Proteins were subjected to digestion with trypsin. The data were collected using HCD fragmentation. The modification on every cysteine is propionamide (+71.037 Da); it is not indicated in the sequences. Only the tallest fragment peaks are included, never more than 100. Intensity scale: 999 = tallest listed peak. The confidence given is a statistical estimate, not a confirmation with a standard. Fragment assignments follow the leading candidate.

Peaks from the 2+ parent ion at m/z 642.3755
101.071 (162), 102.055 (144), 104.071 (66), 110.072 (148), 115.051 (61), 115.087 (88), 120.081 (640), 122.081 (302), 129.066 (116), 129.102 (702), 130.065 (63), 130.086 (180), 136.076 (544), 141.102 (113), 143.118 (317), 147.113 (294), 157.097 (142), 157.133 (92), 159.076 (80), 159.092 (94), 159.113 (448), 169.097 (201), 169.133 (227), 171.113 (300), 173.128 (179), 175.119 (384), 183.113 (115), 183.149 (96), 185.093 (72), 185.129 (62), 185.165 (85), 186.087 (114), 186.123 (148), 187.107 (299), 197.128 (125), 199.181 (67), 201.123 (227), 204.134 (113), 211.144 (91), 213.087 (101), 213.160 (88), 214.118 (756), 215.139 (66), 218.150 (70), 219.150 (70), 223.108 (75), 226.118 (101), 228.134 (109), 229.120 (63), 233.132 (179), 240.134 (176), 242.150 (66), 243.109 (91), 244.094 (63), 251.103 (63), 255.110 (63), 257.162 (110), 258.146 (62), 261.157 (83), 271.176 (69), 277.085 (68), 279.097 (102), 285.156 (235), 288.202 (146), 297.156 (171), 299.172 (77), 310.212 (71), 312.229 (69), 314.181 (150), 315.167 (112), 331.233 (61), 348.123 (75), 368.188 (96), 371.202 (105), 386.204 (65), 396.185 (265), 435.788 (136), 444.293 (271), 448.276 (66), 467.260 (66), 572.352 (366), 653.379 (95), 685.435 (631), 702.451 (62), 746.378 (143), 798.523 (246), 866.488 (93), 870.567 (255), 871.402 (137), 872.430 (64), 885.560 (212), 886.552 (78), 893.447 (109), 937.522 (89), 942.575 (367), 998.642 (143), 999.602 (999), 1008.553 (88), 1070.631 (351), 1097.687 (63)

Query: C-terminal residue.
The residue is arginine (R).

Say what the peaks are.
{"175.119": "y1 +R", "288.202": "y2 +L", "444.293": "y4 +GV", "572.352": "y5 +Q", "685.435": "y6 +I", "798.523": "y7 +I", "885.560": "y8 +S", "942.575": "y9 +G", "999.602": "y10 +G", "1070.631": "y11 +A", "115.051": "b2 +GG", "214.118": "b3 +V", "285.156": "b4 +A", "271.176": "y2-17", "186.123": "a3", "257.162": "a4", "186.087": "internal AGG", "228.134": "internal GVA", "240.134": "internal GSI-18", "258.146": "internal GSI", "299.172": "internal IQG", "315.167": "internal GGSI", "101.071": "imm Q"}

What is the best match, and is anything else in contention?
GGVAGGSIIQGVLR
Probability correct: 99%

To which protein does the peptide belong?
protein-synthesizing GTPase (PANT1444_LOCUS15271, A0A7S0EZC6, Phaeocystis antarctica), residues 298 to 311.

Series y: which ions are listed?
y1, y2, y4, y5, y6, y7, y8, y9, y10 and y11.

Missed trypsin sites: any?
None.

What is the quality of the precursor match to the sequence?
Theoretical m/z 642.3751; mass error +0.6 ppm.